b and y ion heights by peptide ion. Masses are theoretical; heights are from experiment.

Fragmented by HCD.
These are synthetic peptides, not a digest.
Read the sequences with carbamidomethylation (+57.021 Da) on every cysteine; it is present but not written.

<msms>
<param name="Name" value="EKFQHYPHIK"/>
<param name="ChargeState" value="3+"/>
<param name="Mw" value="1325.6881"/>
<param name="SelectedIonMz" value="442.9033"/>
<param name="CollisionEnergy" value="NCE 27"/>
<masses>147.1128 247.6579 258.1448 260.1969 329.1896 335.6690 397.2558 397.7190 405.2133 417.2007 461.7483 494.3085 533.2719 534.2565 535.2825 590.7985 599.3300 657.3719 670.3307 794.4308</masses>
<heights>0.290 0.110 0.010 0.210 0.080 0.080 0.180 0.200 0.020 0.040 0.040 1.000 0.010 0.170 0.510 0.210 0.110 0.260 0.170 0.100</heights>
<label>"y1" "y4^2+" "b2" "y2" "y5^2+" "b5^2+" "y3" "y6^2+" "b3" "b6^2+" "y7^2+" "y4" "b4" "b8^2+" "y8^2+" "b9^2+" "y9^2+" "y5" "b5" "y6"</label>
</msms>

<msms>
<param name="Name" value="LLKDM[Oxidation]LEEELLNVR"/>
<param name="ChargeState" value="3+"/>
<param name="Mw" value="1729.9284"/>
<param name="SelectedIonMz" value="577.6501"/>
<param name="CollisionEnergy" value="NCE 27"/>
<masses>175.1190 227.1754 274.1874 307.7029 309.1700 365.7120 388.2303 430.2333 494.7546 501.3144 559.2759 614.3984 615.8179 617.3327 688.8400 730.4167 752.8875 809.4294 859.4594 872.4836 988.5020 1001.5262 1117.5446</masses>
<heights>0.130 0.510 0.120 0.090 0.050 0.080 0.560 0.250 0.130 1.000 0.440 0.610 0.070 0.150 0.060 0.140 0.770 0.390 0.180 0.540 0.120 0.100 0.310</heights>
<label>"y1" "b2" "y2" "y5^2+" "b5^2+" "b6^2+" "y3" "b7^2+" "b8^2+" "y4" "b9^2+" "y5" "b10^2+" "b5" "y11^2+" "b6" "y12^2+" "y13^2+" "b7" "y7" "b8" "y8" "b9"</label>
</msms>

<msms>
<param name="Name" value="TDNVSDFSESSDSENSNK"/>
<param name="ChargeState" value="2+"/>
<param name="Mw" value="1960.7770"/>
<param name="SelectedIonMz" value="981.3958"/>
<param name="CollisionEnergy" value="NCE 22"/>
<masses>331.1248 348.1878 430.1932 462.2307 517.2253 591.2733 632.2522 678.3053 779.3206 793.3323 866.3527 873.3585 880.3643 967.3963 995.3953 1082.4272 1096.4388 1183.4709 1284.4862 1330.5393 1445.5663 1532.5983 1614.6038 1631.6667</masses>
<heights>0.333 0.111 0.389 0.111 0.111 0.111 0.222 0.167 0.278 0.111 0.111 0.222 0.222 0.500 0.111 0.056 0.333 0.778 0.056 0.333 0.444 1.000 0.056 0.111</heights>
<label>"b3" "y3" "b4" "y4" "b5" "y5" "b6" "y6" "b7" "y7" "b8" "y16^2+" "y8" "y9" "b9" "b10" "y10" "y11" "b12" "y12" "y13" "y14" "b15" "y15"</label>
</msms>

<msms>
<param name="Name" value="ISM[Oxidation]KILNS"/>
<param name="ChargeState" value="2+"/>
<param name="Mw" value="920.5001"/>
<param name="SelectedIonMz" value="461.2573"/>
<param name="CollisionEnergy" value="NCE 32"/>
<masses>106.0499 201.1234 220.0928 404.7153 476.2537 574.3559 589.3378 702.4219 721.3913 808.4233</masses>
<heights>0.320 0.270 0.280 0.130 1.000 0.370 0.790 0.140 0.350 0.830</heights>
<label>"y1" "b2" "y2" "y7^2+" "b4" "y5" "b5" "b6" "y6" "y7"</label>
</msms>

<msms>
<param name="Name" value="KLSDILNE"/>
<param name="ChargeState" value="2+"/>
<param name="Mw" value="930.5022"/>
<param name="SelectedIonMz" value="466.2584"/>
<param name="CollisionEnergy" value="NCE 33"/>
<masses>148.0604 242.1863 262.1034 329.2183 375.1874 444.2453 557.3293 670.4134 784.4564</masses>
<heights>0.450 0.120 0.340 0.090 0.020 0.400 1.000 0.260 0.080</heights>
<label>"y1" "b2" "y2" "b3" "y3" "b4" "b5" "b6" "b7"</label>
</msms>

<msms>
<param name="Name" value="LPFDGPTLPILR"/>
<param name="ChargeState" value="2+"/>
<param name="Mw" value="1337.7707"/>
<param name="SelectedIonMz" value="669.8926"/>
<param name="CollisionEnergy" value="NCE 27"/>
<masses>175.1190 211.1441 288.2030 358.2125 405.2658 433.7766 473.2395 498.3398 530.2609 564.8242 611.4239 613.3506 712.4716 728.3614 809.5244 841.4454 866.5458 981.5728 1051.5823 1128.6411 1225.6940</masses>
<heights>0.040 0.140 0.010 0.060 0.020 0.020 0.140 0.200 0.060 0.030 0.030 1.000 0.020 0.030 0.220 0.030 0.320 0.290 0.010 0.260 0.030</heights>
<label>"y1" "b2" "y2" "b3" "y7^2+" "y8^2+" "b4" "y4" "b5" "y10^2+" "y5" "y11^2+" "y6" "b7" "y7" "b8" "y8" "y9" "b10" "y10" "y11"</label>
</msms>

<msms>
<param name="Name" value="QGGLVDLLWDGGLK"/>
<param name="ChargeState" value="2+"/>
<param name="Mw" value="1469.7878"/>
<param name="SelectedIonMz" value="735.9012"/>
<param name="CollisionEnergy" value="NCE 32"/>
<masses>147.1128 186.0873 243.1088 260.1969 317.2183 356.1928 374.2398 455.2613 489.2667 570.2882 675.3461 788.4301 901.5142 1016.5411 1115.6095 1228.6936 1285.7151 1342.7366</masses>
<heights>0.200 0.210 0.310 0.120 0.070 0.180 0.550 0.030 0.390 0.040 0.700 0.520 0.360 1.000 0.490 0.070 0.140 0.110</heights>
<label>"y1" "b2" "b3" "y2" "y3" "b4" "y4" "b5" "y5" "b6" "y6" "y7" "y8" "y9" "y10" "y11" "y12" "y13"</label>
</msms>

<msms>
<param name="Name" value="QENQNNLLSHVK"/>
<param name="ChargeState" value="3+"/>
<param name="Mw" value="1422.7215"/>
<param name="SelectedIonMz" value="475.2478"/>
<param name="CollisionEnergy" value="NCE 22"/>
<masses>147.1128 235.6397 246.1812 258.1085 292.1818 348.7238 372.1514 383.2401 405.7452 462.7667 470.2722 500.2100 526.7960 583.3562 583.8174 589.7811 614.2529 639.3153 648.3387 696.4403 728.2958 810.4832 841.3799</masses>
<heights>0.050 0.033 0.050 0.050 0.117 0.083 0.067 0.050 0.083 0.233 0.467 0.050 0.083 1.000 0.283 0.017 0.067 0.033 0.050 0.150 0.233 0.050 0.033</heights>
<label>"y1" "y4^2+" "y2" "b2" "y5^2+" "y6^2+" "b3" "y3" "y7^2+" "y8^2+" "y4" "b4" "y9^2+" "y5" "y10^2+" "b10^2+" "b5" "b11^2+" "y11^2+" "y6" "b6" "y7" "b7"</label>
</msms>

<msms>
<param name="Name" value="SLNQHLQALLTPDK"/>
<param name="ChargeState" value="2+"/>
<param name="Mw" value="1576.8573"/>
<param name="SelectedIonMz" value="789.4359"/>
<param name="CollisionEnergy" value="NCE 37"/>
<masses>147.1128 201.1234 262.1397 315.1663 359.1925 443.2249 460.2402 568.3271 573.3243 580.2838 686.4083 689.3779 693.3679 757.4454 821.4265 885.5040 892.4636 998.5881 1005.5476 1135.6470</masses>
<heights>0.310 0.110 0.440 0.080 1.000 0.080 0.250 0.020 0.040 0.300 0.030 0.020 0.240 0.070 0.210 0.070 0.330 0.080 0.200 0.030</heights>
<label>"y1" "b2" "y2" "b3" "y3" "b4" "y4" "y10^2+" "y5" "b5" "y6" "y12^2+" "b6" "y7" "b7" "y8" "b8" "y9" "b9" "y10"</label>
</msms>

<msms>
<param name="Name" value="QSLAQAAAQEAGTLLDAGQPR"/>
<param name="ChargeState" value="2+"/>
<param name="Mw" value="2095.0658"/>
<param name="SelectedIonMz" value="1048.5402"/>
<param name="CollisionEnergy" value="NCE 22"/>
<masses>272.1717 329.1819 400.2303 457.2518 528.2889 599.3148 643.3158 670.3519 741.3890 756.3999 869.4839 884.4528 940.9949 970.5316 998.4902 1027.5531 1069.5272 1098.5902 1126.5487 1227.6328 1340.6804 1355.6914 1426.7285 1453.7645 1497.7656 1568.8027 1639.8286 1696.8613 1767.8984 1824.9087</masses>
<heights>1.000 0.086 0.371 0.400 0.657 0.257 0.771 0.343 0.343 0.571 0.543 0.143 0.143 0.257 0.343 0.971 0.371 0.714 0.171 0.886 0.171 0.657 0.743 0.229 0.628 0.657 0.171 0.257 0.114 0.314</heights>
<label>"y2" "b3" "y3" "y4" "y5" "b6" "y6" "b7" "b8" "y7" "y8" "y18^2+" "y19^2+" "y9" "b10" "y10" "b11" "y11" "b12" "y12" "b14" "y13" "y14" "b15" "y15" "y16" "b17" "y17" "y18" "b19"</label>
</msms>

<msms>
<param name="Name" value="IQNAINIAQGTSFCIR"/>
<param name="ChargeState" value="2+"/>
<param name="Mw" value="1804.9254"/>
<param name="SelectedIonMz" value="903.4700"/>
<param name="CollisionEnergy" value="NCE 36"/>
<masses>175.1190 242.1499 288.2030 356.1928 427.2299 448.2337 595.3021 682.3341 783.3818 840.4033 968.4619 1039.4989 1152.5830 1266.6260 1379.7100 1450.7471 1564.7900</masses>
<heights>0.310 0.550 0.040 0.330 0.390 0.060 0.040 0.070 0.070 0.430 0.300 1.000 0.280 0.860 0.240 0.050 0.120</heights>
<label>"y1" "b2" "y2" "b3" "b4" "y3" "y4" "y5" "y6" "y7" "y8" "y9" "y10" "y11" "y12" "y13" "y14"</label>
</msms>